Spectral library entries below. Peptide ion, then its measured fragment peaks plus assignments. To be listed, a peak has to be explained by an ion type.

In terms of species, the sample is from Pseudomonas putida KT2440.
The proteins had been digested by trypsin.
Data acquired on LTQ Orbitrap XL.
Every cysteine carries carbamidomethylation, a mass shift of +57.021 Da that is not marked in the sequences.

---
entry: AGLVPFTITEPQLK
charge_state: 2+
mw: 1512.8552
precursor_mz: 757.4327
peak_list:
  - [242.149, 100, "b(3)+"]
  - [1173.645, 98, "y(10)+"]
  - [485.307, 36, "y(4)+"]
  - [313.222, 22, "a(4)+"]
  - [587.330, 19, "y(10)++"]
  - [929.529, 19, "y(8)+"]
  - [715.396, 17, "y(6)+"]
  - [217.132, 15, "internal-PF-CO"]
  - [245.128, 12, "internal-PF"]
  - [341.218, 8, "b(4)+"]
  - [578.326, 8, "y(10)-H2O++"]
  - [129.102, 8, "y(1)-H2O+"]
  - [197.128, 7, "internal-VP"]
  - [346.175, 7, "internal-PFT"]
  - [828.482, 7, "y(7)+"]
  - [120.080, 4, "imm(F)"]
  - [1076.590, 4, "y(9)+"]
Estimated confidence: 0.99

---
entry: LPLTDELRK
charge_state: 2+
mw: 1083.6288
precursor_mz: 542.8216
peak_list:
  - [486.279, 100, "y(8)++"]
  - [86.095, 70, "imm(L/I)"]
  - [183.149, 34, "a(2)+"]
  - [761.417, 31, "y(6)+"]
  - [211.144, 30, "b(2)+"]
  - [874.499, 27, "y(7)+"]
  - [477.274, 9, "y(8)-H2O++"]
  - [147.110, 5, "y(1)+"]
  - [971.548, 5, "y(8)+"]
  - [660.370, 3, "y(5)+"]
  - [84.079, 2, "imm(K-NH3)"]
Estimated confidence: 0.99